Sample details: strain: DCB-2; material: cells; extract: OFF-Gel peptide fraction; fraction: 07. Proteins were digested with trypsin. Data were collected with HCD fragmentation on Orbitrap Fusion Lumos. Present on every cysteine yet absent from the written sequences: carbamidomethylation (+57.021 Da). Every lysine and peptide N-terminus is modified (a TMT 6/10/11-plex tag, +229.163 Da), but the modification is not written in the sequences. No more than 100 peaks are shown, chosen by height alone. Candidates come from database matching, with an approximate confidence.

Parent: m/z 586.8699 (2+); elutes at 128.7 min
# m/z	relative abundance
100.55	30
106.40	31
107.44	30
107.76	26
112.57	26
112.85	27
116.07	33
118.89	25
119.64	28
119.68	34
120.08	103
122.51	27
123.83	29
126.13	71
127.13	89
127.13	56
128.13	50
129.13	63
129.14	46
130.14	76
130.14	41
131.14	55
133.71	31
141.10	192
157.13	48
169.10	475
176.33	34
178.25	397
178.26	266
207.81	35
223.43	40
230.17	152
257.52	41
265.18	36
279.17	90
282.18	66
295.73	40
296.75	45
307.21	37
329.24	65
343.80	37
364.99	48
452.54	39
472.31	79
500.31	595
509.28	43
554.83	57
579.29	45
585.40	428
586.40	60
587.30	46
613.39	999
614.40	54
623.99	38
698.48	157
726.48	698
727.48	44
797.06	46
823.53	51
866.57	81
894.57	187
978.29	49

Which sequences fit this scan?
VGNLLPAIF - 0.98

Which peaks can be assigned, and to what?
279.17 -> y2; 329.24 -> b1; 500.31 -> b3; 613.39 -> b4; 726.48 -> b5; 823.53 -> b6; 894.57 -> b7; 472.31 -> a3; 585.40 -> a4; 698.48 -> a5; 866.57 -> a7; 141.10 -> internal PA-CO; 169.10 -> internal PA; 282.18 -> internal LPA; 120.08 -> F immonium; 230.17 -> intact tag; 126.13 -> reporter; 127.13 -> reporter; 127.13 -> reporter; 128.13 -> reporter; 129.13 -> reporter; 129.14 -> reporter; 130.14 -> reporter; 130.14 -> reporter; 131.14 -> reporter; 586.40 -> a4 13C; 614.40 -> b4 13C; 727.48 -> b5 13C

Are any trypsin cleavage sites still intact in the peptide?
Missed sites: 0.

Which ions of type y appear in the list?
y2.

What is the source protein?
DUF554 domain-containing protein (Dhaf_4952, B8G0K8), residues 208 to 216.

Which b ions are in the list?
b1, b3, b4, b5, b6 and b7.